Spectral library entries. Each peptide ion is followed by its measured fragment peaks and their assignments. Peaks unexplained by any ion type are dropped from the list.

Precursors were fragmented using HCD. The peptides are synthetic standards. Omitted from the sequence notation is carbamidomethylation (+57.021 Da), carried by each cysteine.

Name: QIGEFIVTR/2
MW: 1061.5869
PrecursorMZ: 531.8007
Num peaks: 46
112.087 1 R-NH3 immonium
120.081 12 F immonium
158.092 4 y1-NH3+
159.077 4 int GE-CO
173.128 1 int VT-CO
175.119 24 y1+
185.165 3 int IV-CO
187.071 38 int GE
201.123 3 int VT
213.160 2 int IV
214.155 45 a2+
224.139 12 b2-H2O+
225.123 9 b2-NH3+
233.165 8 int FI-CO
242.150 4 b2+
249.124 1 int EF-CO
259.140 12 y2-NH3+
261.160 5 int FI
276.166 16 y2+
277.118 2 int EF
281.161 3 b3-H2O+
282.144 4 b3-NH3+
316.129 2 int GEF-H2O
334.140 20 int GEF
357.226 1 y3-H2O+
358.208 7 y3-NH3+
360.229 2 int FIV
372.192 1 int EFI-H2O
375.235 41 y3+
390.203 1 int EFI
410.204 5 b4-H2O+
411.187 9 b4-NH3+
447.224 8 int IGEF
471.296 2 y4-NH3+
488.319 35 y4+
522.795 20 parent-H2O++
557.271 4 b5-H2O+
618.364 2 y5-NH3+
635.387 53 y5+
670.356 3 b6-H2O+
746.419 2 y6-H2O+
764.430 9 y6+
769.423 1 b7-H2O+
803.442 5 y7-H2O+
821.452 100 y7+
934.536 8 y8+
How sure: very strong

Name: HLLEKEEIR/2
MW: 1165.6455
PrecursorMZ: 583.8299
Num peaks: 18
110.071 17 H immonium
112.087 2 R-NH3 immonium
175.119 22 y1+
223.155 33 a2+
251.150 62 b2+
288.203 6 y2+
346.223 10 b3-H2O+
364.234 9 b3+
417.245 3 y3+
493.279 6 b4+
515.302 23 y8++
546.286 5 y4+
575.311 32 parent-NH3++
674.380 11 y5+
785.422 8 y6-H2O+
803.428 24 y6+
916.510 100 y7+
1029.589 20 y8+
How sure: very strong

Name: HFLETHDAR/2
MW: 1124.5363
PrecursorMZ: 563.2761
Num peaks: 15
102.055 4 E immonium
110.071 100 H immonium
120.081 12 F immonium
158.091 7 y1-NH3+
175.119 42 y1+
246.155 68 y2+
257.139 49 a2+
285.133 36 b2+
380.207 11 b3-H2O+
398.221 7 b3+
498.241 7 y4+
599.289 16 y5+
728.333 12 y6+
841.415 46 y7+
988.487 45 y8+
How sure: very strong

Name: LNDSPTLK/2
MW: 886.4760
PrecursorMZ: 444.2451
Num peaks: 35
129.102 12 y1-H2O+
130.086 5 y1-NH3+
147.113 16 y1+
171.113 2 int PT-CO
199.107 2 int PT
200.139 11 a2+
211.108 22 b2-NH3+
215.138 3 int TL
228.134 37 b2+
230.077 4 int ND
242.186 2 y2-H2O+
260.197 14 y2+
294.182 4 int PTL-H2O
312.190 3 int PTL
317.109 2 int NDS
326.134 5 b3-NH3+
343.161 10 b3+
361.245 6 y3+
379.192 2 y7-NH3++
387.703 3 y7++
413.165 7 b4-NH3+
430.194 2 b4+
435.731 14 parent-NH3++
440.287 6 y4-H2O+
458.297 61 y4+
527.318 4 y5-H2O+
545.329 46 y5+
610.285 5 b6-H2O+
611.272 3 b6-NH3+
628.289 3 b6+
642.347 7 y6-H2O+
660.356 100 y6+
756.391 4 y7-H2O+
757.373 35 y7-NH3+
774.400 98 y7+
How sure: very strong